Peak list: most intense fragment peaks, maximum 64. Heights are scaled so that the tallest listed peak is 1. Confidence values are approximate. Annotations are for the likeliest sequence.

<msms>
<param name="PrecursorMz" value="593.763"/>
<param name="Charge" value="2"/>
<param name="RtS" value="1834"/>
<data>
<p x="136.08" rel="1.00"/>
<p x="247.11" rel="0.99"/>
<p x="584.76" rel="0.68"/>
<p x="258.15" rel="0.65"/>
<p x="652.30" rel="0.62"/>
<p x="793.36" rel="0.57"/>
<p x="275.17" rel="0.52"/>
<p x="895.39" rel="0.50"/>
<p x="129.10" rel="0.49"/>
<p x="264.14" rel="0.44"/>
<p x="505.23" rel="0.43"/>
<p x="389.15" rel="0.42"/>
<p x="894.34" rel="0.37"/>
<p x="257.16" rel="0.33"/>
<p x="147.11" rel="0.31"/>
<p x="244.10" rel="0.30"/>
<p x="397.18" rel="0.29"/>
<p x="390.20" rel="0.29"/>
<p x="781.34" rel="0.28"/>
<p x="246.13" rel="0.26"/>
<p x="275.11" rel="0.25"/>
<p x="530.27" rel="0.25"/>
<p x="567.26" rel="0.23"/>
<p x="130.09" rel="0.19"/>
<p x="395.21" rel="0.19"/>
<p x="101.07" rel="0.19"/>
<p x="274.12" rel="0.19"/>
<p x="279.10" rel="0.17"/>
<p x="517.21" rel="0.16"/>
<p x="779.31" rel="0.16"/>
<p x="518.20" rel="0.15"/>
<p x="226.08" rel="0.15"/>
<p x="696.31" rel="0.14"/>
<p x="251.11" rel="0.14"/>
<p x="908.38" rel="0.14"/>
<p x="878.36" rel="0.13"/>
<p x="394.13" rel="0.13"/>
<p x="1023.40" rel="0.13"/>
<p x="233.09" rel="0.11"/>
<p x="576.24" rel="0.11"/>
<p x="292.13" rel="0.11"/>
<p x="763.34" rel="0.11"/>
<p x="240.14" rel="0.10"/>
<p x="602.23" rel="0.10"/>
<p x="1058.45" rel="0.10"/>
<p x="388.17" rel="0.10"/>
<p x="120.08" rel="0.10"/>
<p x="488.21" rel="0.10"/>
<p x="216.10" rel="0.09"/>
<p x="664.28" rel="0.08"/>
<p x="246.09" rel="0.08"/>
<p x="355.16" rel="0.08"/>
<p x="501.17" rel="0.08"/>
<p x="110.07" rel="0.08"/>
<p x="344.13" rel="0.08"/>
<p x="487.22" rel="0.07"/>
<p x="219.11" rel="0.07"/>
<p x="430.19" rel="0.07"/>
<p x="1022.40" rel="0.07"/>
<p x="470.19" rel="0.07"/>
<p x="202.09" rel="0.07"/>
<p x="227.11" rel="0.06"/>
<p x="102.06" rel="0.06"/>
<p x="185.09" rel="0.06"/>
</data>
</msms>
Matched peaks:
- 147.11: y1
- 275.17: y2
- 390.20: y3
- 505.23: y4
- 652.30: y5
- 781.34: y6
- 895.39: y7
- 1058.45: y8
- 292.13: b2
- 129.10: y1-H2O
- 130.09: y1-NH3
- 257.16: y2-H2O
- 258.15: y2-NH3
- 487.22: y4-H2O
- 488.21: y4-NH3
- 763.34: y6-H2O
- 878.36: y7-NH3
- 274.12: b2-H2O
- 275.11: b2-NH3
- 388.17: b3-H2O
- 389.15: b3-NH3
- 517.21: b4-H2O
- 518.20: b4-NH3
- 664.28: b5-H2O
- 779.31: b6-H2O
- 894.34: b7-H2O
- 1022.40: b8-H2O
- 101.07: a1
- 264.14: a2
- 584.76: precursor-H2O++
- 216.10: internal NE-CO
- 226.08: internal NE-H2O
- 244.10: internal NE
- 102.06: Imm-E
- 120.08: Imm-F
- 136.08: Imm-Y
Potential peptides:
#1 QYNEFDDQK: 0.99
Elemental formula: C51H71N13O20; Calculated monoisotopic mass: 1185.4938 Da; Share of listed intensity explained: 68%; Bond coverage: 8 of 8; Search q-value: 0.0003
Further peaks fit a co-eluting peptide: YDDPEGDYGR/2 at m/z 593.74, with b2 279.10, b3 394.13, y3 395.21, y5 567.26, y6 696.31, y7 793.36, y8 908.38

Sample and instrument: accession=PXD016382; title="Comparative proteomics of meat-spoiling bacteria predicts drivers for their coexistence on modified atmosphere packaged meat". The sample: material: bacterial cells; medium: meat simulation medium; time: exponential growth phase. Proteins were proteolysed with trypsin. Precursors were fragmented using HCD; instrument: Q Exactive HF-X.